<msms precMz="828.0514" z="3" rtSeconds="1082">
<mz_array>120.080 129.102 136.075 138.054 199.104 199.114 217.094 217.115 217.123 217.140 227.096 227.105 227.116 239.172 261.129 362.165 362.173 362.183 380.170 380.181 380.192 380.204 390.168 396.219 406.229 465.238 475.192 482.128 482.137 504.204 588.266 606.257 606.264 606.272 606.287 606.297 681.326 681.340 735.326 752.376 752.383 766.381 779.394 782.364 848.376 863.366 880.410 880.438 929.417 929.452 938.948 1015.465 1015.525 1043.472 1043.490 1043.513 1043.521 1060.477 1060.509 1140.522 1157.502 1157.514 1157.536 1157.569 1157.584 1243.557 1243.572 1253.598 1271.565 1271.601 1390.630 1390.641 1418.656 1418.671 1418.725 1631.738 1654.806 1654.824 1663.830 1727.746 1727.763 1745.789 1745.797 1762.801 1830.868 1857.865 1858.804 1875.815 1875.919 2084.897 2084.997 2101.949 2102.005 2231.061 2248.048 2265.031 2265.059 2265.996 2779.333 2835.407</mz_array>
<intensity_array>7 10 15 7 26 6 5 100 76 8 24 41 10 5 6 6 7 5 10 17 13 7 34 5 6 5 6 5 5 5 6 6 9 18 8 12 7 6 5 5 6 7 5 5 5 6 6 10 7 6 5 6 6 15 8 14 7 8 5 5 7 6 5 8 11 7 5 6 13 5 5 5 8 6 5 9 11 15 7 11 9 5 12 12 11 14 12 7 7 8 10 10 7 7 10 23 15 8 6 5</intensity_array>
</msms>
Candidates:
1) NPPSREAQYNNFSGNSLPEYPT - 90%
Mods: none | Formula: C108H156N30O38 | Monoisotopic mass: 2481.1197 Da | Bond coverage: 10 of 21 | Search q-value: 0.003 | Order not fixed by the main ion series: N1-E6, S13-L17, P18-E19, P21-T22
Peak annotations: imm. F = 120.08; imm. Y = 136.08; y2-H2O = 199.10; y2 = 217.12; y3-H2O = 362.17; y3 = 380.18; internal PEY = 390.17; y5-H2O = 588.27; y5 = 606.27; b6 = 681.33; b7 = 752.38; b8 = 880.44; b17^2 = 938.95; b19-NH3^2 = 1043.47; b9 = 1043.49; b10-NH3 = 1140.52; b10 = 1157.54; a11 = 1243.57; b11 = 1271.57; a12 = 1390.64; b12 = 1418.66; b16-H2O = 1745.79; b20-H2O = 2248.05; b20 = 2266.00

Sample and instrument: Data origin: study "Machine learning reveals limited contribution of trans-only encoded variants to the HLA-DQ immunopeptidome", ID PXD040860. Source species: Homo sapiens. Sample details: run type: fraction series; strain: IHW09072; material: HLA-homozygous B lymphoblastoid cells; medium: RPMI with 15% fetal bovine serum and sodium pyruvate; extract: HLA-DQ-bound peptides (SPVL3 antibody affinity eluate); fraction: RP-HPLC fraction 21. No protease digestion was performed before the peptides were measured. Analysis was carried out on TripleTOF 5600.